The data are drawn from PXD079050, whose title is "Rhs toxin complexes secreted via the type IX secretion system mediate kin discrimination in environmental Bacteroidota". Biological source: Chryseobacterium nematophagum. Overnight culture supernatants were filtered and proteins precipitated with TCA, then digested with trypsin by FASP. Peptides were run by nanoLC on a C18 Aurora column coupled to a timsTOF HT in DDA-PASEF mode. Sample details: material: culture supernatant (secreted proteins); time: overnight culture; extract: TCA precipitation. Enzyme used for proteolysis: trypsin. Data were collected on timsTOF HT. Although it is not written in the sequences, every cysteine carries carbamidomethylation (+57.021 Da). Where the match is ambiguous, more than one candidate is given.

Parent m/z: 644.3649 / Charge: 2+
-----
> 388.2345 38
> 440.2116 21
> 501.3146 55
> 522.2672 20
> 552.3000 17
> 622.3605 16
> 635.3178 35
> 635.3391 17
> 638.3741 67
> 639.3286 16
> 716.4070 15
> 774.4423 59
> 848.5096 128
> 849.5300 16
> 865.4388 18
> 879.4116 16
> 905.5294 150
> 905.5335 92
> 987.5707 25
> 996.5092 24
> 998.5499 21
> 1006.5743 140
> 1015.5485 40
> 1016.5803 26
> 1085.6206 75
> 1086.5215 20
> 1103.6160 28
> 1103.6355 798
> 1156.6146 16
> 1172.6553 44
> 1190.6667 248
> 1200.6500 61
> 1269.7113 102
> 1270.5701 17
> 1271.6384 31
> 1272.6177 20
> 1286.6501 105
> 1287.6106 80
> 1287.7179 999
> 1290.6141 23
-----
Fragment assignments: 388.2345: y4+, 501.3146: y5+ +L, 638.3741: y6+ +H, 848.5096: y8+ +PL, 905.5335: y9+ +G, 1006.5743: y10+ +T, 1103.6355: y11+ +P, 1190.6667: y12+ +S, 440.2116: b5+, 1085.6206: y11-H2O+, 1172.6553: y12-H2O+, 1287.7179: prec+
What it could be:
* PSPTGPLHLGGVR (very high, 99%)
Elemental formula: C57H94N18O16
Monoisotopic mass: 1286.7095 Da
Precursor mass error: +4.4 ppm
Explained intensity: 72%
Bonds covered: 8 of 12
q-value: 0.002
Source protein: Glutamate--tRNA ligase (gltX, A0A3M7TM37)
Position in protein: 10-22
Specificity: one end was not made by the enzyme